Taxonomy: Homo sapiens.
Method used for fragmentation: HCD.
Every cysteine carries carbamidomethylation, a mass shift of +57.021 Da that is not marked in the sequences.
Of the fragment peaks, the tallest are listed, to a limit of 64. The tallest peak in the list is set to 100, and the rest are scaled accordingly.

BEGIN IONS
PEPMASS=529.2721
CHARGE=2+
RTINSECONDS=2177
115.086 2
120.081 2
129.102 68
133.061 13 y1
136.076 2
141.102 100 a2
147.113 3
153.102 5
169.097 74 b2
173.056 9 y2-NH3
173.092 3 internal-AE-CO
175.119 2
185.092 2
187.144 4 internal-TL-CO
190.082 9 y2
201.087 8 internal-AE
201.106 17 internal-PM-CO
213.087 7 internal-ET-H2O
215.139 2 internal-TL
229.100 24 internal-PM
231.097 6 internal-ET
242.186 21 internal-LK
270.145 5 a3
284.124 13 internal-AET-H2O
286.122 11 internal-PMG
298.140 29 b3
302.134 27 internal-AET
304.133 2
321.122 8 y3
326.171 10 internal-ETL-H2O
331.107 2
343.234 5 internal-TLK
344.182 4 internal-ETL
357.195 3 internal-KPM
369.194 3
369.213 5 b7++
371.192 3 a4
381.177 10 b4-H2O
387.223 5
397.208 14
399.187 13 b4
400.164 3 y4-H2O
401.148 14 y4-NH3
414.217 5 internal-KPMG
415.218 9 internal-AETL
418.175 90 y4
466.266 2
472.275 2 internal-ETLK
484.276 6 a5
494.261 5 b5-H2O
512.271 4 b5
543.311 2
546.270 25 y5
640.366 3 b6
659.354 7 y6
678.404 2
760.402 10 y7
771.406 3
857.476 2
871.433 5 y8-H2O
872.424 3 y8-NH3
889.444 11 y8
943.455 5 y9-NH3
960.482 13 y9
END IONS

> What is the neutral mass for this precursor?
Taking the proton mass 1.00728 off the m/z and then multiplying by 2 gives 1056.530 Da.

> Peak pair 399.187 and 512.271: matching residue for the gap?
A difference of 113.084 is observed; it matches leucine or isoleucine (L/I), residue mass 113.084.

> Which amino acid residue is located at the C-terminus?
Asparagine, i.e. N.

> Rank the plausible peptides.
{"PAETLKPMGN": 0.99}

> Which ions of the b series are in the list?
b2, b3, b4, b5, b6 and b7.